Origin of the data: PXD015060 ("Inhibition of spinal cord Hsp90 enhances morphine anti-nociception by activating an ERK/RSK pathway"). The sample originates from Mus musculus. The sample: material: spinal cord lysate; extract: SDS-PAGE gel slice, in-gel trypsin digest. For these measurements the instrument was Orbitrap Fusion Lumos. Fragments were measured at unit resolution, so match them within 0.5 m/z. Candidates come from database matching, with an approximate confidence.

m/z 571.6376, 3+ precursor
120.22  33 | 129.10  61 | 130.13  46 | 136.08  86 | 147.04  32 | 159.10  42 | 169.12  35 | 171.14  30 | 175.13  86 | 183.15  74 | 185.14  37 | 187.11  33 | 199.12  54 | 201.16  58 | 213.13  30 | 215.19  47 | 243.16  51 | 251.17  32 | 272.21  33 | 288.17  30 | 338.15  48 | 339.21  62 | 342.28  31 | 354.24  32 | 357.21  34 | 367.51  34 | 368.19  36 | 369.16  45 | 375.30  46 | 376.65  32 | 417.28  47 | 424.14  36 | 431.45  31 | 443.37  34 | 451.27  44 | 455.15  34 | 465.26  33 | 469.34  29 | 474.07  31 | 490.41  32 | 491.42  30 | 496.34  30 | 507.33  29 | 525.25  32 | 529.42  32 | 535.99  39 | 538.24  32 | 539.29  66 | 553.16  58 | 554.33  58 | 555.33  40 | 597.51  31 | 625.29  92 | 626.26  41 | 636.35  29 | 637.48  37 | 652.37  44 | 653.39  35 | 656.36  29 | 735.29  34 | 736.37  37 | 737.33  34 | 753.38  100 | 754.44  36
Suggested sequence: IKS[Phospho]IDLPIQSSLYR
Certainty: 90%
Other candidates: IKSIDLPIQS[Phospho]SLYR (prob. 5%)
Elemental formula: C74H126N19O25P; Explained intensity: 23%; Bonds covered: 7 of 13; Source protein: Heat shock 70 kDa protein 4L (Hspa4l, P48722); Protein's organism: Mus musculus; Precursor neutral mass: 1711.891 Da; Order not fixed by the main ion series: I1-K2, S3-I8
Fragment matches (first sequence):
136.08	Y immonium
175.13	y1
213.13	b4-H3PO4²⁺
338.15	y2
451.27	y3
538.24	y4
625.29	y5
626.26	y5+i
736.37	y12²⁺
753.38	y6
754.44	y6+i